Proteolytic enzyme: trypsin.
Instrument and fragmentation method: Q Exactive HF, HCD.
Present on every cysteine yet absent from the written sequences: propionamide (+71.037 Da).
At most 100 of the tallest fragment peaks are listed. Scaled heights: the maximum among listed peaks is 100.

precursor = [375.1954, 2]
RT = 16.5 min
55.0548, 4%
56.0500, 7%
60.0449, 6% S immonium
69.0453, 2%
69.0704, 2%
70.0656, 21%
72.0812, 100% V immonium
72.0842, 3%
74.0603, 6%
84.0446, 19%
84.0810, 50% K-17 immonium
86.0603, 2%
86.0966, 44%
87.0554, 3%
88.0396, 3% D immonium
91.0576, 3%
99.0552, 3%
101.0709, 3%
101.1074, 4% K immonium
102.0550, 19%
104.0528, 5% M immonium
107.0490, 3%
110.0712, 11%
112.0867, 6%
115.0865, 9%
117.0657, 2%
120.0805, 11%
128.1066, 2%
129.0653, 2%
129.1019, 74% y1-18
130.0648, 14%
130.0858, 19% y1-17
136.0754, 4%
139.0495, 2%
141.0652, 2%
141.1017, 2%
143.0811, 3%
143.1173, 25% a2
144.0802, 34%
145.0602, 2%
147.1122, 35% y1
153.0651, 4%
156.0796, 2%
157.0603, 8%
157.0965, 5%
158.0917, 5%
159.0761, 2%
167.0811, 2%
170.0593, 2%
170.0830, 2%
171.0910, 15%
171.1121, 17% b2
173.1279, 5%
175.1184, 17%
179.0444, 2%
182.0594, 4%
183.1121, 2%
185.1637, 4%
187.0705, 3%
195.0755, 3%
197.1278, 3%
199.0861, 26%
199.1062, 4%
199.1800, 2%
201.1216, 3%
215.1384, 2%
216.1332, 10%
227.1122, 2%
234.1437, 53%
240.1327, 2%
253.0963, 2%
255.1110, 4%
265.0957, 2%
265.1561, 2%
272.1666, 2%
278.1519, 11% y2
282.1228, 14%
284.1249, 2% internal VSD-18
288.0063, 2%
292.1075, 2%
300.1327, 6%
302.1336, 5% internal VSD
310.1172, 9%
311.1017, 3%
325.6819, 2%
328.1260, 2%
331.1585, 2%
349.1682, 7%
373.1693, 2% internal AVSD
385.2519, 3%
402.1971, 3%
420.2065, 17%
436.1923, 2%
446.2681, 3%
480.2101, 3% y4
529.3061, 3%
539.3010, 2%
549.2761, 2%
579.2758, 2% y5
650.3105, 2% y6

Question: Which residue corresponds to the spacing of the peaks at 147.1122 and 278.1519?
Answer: They sit 131.0397 apart, and that matches methionine (M) (residue mass 131.0405).

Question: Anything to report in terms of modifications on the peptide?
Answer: No modifications to list.

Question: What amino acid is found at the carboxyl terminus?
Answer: Lysine (K).

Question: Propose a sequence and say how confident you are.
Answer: VAVSDMK
Confidence: very strong, 98%
Not ruled out: nothing close

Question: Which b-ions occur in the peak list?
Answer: b2.

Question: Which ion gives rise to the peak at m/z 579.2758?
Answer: The ion at m/z 579.2758 is y5, corresponding to the last 5 residues (VSDMK), charge 1+.